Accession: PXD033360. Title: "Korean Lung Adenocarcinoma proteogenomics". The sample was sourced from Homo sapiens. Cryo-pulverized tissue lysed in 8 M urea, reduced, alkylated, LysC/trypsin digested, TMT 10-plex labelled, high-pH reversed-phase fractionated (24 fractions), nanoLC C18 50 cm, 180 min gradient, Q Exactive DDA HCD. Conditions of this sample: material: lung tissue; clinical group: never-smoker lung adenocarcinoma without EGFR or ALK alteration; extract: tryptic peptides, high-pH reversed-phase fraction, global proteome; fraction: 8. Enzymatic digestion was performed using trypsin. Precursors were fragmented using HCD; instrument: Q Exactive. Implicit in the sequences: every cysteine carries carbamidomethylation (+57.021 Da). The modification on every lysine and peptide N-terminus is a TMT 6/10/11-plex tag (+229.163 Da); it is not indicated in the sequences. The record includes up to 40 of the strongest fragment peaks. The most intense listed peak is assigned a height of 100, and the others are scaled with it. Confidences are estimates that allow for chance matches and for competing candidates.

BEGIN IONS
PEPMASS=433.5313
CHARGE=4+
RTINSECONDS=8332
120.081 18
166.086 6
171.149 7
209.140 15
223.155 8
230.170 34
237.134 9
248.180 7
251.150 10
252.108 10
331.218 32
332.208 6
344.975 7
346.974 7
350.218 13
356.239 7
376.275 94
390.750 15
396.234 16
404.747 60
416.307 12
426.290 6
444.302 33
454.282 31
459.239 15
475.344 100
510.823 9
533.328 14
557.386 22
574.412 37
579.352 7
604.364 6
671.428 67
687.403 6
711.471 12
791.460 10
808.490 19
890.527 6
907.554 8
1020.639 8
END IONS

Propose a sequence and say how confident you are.
TILNHVLHVVK
ID confidence: very high, 99%

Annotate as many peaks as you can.
- int HV-CO, 209.14
- int LH-CO, 223.16
- intact tag, 230.17
- int HV, 237.13
- int LH, 251.15
- int NH, 252.11
- b1, 331.22
- int HVL, 350.22
- y4^2, 356.24
- y1, 376.28
- b5-NH3^2, 396.23
- b5^2, 404.75
- a2, 416.31
- b2-H2O, 426.29
- b2, 444.30
- b6^2, 454.28
- y2, 475.34
- b7^2, 510.82
- b3, 557.39
- y3, 574.41
- b8^2, 579.35
- b4, 671.43
- y4, 711.47
- b5-NH3, 791.46
- b5, 808.49
- b6-NH3, 890.53
- b6, 907.55
- b7, 1020.64

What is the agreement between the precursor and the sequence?
The computed m/z is 433.5316; the error is therefore -0.7 ppm.